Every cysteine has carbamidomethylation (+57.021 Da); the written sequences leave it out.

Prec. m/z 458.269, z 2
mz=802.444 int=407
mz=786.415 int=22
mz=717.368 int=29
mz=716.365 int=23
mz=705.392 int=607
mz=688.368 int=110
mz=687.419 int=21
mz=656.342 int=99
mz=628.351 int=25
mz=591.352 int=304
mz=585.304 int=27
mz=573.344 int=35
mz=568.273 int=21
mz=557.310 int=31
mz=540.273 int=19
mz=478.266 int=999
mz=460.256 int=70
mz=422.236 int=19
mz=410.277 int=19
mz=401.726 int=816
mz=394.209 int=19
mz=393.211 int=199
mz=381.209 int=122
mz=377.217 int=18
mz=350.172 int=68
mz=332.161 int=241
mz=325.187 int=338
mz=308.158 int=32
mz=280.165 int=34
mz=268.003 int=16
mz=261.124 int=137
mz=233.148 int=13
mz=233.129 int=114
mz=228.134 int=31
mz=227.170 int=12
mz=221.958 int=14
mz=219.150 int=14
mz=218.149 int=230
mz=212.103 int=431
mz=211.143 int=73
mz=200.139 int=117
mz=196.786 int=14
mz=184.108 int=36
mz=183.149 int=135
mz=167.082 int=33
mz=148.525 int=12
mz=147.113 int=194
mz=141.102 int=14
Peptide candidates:
- LPNLPYAK (prob. 99%)
PTMs: none
Chemical formula: C44H70N10O11
Bond coverage: 7 of 7
Protein: Superoxide dismutase (B9G79_01500, A0A1Z3N4C7)
Species: Bdellovibrio bacteriovorus
Neutral mass: 914.523 Da
Stretches of unproven order: none
Assigned peaks:
  147.113 y1
  183.149 a2
  184.108 int(PN-CO)
  200.139 y2-H2O
  211.143 b2
  212.103 int(PN)
  218.149 y2
  228.134 int(NL)
  233.129 int(PY-CO)
  261.124 int(PY)
  308.158 b3-NH3
  325.187 b3
  332.161 int(PYA)
  381.209 y3
  393.211 y7-NH3++
  401.726 y7++
  422.236 int(PNLP)
  460.256 y4-H2O
  478.266 y4
  585.304 int(PNLPY)
  591.352 y5
  656.342 int(PNLPYA)
  688.368 y6-NH3
  705.392 y6
  802.444 y7

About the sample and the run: Sample details: organism: Bdellovibrio bacteriovorus; material: cells; extract: whole cell extract; method: Q Exactive, HCD, 120 min gradient. The digestion used trypsin. Fragmentation | HCD.